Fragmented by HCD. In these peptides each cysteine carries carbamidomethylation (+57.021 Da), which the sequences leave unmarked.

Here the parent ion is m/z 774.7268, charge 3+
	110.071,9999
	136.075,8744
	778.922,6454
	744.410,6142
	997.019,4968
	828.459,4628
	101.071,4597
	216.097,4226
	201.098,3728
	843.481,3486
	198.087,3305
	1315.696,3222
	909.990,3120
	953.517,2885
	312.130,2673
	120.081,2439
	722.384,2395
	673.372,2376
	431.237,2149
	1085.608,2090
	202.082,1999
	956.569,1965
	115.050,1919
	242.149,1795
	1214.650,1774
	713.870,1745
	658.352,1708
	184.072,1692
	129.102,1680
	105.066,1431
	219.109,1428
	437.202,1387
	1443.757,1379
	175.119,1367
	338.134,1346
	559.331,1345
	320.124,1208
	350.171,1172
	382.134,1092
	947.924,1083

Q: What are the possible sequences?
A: GGSQSSYVLQTEELVANKQQR (confidence 0.99)

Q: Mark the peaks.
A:
- 136.08: imm Y
- 778.92: y13++
- 744.41: y6+
- 997.02: y17++
- 828.46: y14++
- 101.07: imm Q
- 216.10: SQ internal
- 843.48: y7+
- 198.09: SQ-H2O internal
- 1315.70: y11+
- 909.99: y15++
- 312.13: b4-H2O+
- 722.38: y12++
- 673.37: y5+
- 431.24: y3+
- 1085.61: y9+
- 202.08: b3+
- 956.57: y8+
- 115.05: b2+
- 242.15: LQ internal
- 1214.65: y10+
- 713.87: y12-NH3++
- 658.35: y11++
- 184.07: b3-H2O+
- 437.20: SSYV internal
- 1443.76: y12+
- 175.12: y1+
- 338.13: SSY internal
- 559.33: y4+
- 320.12: SSY-H2O internal
- 350.17: SYV internal